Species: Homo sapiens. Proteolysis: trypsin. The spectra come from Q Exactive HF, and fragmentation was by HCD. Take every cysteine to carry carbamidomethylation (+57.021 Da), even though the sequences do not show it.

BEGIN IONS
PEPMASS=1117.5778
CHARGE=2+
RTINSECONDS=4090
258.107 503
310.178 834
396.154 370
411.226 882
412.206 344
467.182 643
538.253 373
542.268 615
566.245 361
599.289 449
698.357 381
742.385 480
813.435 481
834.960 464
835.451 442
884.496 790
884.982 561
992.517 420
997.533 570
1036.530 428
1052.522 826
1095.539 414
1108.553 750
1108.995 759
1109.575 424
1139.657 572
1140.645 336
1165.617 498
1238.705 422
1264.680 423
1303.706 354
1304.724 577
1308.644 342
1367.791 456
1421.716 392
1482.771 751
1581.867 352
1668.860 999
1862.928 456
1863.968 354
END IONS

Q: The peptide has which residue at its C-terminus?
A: It is lysine (K).

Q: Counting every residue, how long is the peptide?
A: Residue count: 20.

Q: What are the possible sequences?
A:
* YSTDVSVDEVK[+14.0157]ALASLMTYK (probable, 90%)

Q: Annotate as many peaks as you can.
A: y2 = 310.178, y3 = 411.226, b4 = 467.182, a5 = 538.253, y4 = 542.268, b5 = 566.245, y6 = 742.385, y7 = 813.435, y15++ = 834.960, y16++ = 884.496, y18++ = 992.517, y9 = 997.533, precursor-H2O++ = 1108.553, y10 = 1139.657, y11 = 1238.705, b12 = 1308.644, y12 = 1367.791, b13 = 1421.716, y13 = 1482.771, y14 = 1581.867, y15 = 1668.860

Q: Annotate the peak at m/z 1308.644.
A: m/z 1308.644 represents b12, namely the first 12 residues (YSTDVSVDEVKA), charge 1+.

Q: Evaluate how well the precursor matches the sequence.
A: Expected m/z 1117.5667; deviation +10.0 ppm.

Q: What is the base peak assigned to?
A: The signal at m/z 1668.860 is annotated y15: the last 15 residues (SVDEVKALASLMTYK), charge 1+.

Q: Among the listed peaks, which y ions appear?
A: y2, y3, y4, y6, y7, y9, y10, y11, y12, y13, y14, y15, y16 and y18.